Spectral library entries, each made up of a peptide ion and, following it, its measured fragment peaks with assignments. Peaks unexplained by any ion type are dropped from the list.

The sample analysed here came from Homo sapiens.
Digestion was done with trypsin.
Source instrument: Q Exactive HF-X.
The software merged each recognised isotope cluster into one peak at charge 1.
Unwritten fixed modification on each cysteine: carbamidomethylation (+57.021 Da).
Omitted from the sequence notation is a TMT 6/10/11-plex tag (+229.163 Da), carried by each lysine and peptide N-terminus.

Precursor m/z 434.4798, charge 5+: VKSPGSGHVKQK
110.07 | 803 [Imm-H]
230.17 | 757 [cleaved tag]
376.28 | 216 [y1]
504.33 | 136 [y2]
686.50 | 86 [b2]
773.53 | 247 [b3]
861.59 | 729 [y3]
927.60 | 198 [b5]
960.66 | 564 [y4]
986.64 | 198 [a6]
1014.64 | 300 [b6]
1043.66 | 225 [a7]
1071.66 | 999 [b7]
1097.72 | 135 [y5]
1180.72 | 376 [a8]
1208.72 | 178 [b8]
1395.84 | 70 [y9]
Confidence in the match: very strong